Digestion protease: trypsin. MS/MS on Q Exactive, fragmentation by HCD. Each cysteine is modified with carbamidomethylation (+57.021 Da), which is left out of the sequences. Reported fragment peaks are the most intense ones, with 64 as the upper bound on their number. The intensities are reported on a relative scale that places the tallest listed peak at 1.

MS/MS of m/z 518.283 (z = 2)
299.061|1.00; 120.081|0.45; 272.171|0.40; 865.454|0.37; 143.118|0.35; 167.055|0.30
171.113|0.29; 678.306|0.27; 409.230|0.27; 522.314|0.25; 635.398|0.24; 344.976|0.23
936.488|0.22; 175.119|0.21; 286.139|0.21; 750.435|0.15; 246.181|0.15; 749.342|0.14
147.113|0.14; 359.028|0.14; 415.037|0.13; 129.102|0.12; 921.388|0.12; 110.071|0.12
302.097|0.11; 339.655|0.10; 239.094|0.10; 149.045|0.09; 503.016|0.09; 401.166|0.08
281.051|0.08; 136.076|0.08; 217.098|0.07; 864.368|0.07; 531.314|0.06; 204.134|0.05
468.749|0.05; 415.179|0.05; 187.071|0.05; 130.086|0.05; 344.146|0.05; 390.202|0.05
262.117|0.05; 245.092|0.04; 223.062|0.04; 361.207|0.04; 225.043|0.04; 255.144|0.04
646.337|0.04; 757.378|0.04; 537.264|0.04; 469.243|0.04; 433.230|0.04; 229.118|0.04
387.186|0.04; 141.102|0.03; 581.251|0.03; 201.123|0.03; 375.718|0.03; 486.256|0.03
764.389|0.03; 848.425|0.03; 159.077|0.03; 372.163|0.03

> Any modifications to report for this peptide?
The answer is no.

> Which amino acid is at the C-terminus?
R (arginine).

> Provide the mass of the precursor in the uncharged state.
The value is 1034.551 Da, the product of (m/z − 1.00728) and 2.

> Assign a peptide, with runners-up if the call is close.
{"VADDLLHPR": "secure"}

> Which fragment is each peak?
272.171: y2, 865.454: y7, 143.118: a2, 171.113: b2, 409.230: y3, 522.314: y4, 635.398: y5, 936.488: y8, 175.119: y1, 286.139: b3, 110.071: immonium H, 302.097: internal-ADD, 401.166: b4, 468.749: y8++, 415.179: internal-ADDL, 187.071: internal-AD, 344.146: internal-DDL, 255.144: y2-NH3, 433.230: y7++, 229.118: internal-DL, 201.123: internal-DL-CO, 375.718: y6++, 764.389: b7, 848.425: y7-NH3, 159.077: internal-AD-CO